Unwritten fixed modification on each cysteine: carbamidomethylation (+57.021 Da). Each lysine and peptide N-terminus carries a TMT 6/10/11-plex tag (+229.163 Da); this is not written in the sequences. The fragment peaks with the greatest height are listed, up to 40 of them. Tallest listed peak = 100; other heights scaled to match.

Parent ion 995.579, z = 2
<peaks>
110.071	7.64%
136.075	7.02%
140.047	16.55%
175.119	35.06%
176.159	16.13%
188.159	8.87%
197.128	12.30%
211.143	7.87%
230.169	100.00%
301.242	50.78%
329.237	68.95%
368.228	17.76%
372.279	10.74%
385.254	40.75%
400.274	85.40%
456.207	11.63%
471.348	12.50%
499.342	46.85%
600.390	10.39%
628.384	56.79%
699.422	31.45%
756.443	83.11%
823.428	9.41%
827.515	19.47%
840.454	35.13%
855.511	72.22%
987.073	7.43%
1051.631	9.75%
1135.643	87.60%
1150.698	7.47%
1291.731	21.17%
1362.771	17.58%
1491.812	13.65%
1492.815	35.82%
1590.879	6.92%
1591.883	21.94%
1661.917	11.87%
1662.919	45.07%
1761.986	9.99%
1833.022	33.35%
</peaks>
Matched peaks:
y1	175.119
int VP	197.128
int PI	211.143
cleaved tag	230.169
a1	301.242
b1	329.237
y3-NH3	368.228
a2	372.279
y3	385.254
b2	400.274
int PGTAE	456.207
a3	471.348
b3	499.342
a4	600.390
b4	628.384
b5	699.422
b6	756.443
y8-NH3	823.428
a7	827.515
y8	840.454
b7	855.511
b9	1051.631
y11	1135.643
b10	1150.698
y13	1291.731
y14	1362.771
y15	1491.812
y16	1590.879
y17	1661.917
Suggested sequence: VAVEAGVPVVPGTAEPIR (confidence 99%)
PTMs: only the fixed ones | Explained intensity: 83% | Bond coverage: 11 of 17 | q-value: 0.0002 | Protein match: Pyruvate carboxylase (NEMVEDRAFT_v1g159334, A7RIZ0) | Position in protein: 118-135 | Precursor neutral mass: 1989.143 Da | Residues whose order the peaks leave open: P8-V9, P11-E15, P16-I17

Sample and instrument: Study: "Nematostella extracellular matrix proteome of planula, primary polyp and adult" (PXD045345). Sample source (organism): Nematostella vectensis. The sample: material: decellularized mesoglea (extracellular matrix). Peptides were produced with trypsin as the protease. MS instrument: Q Exactive.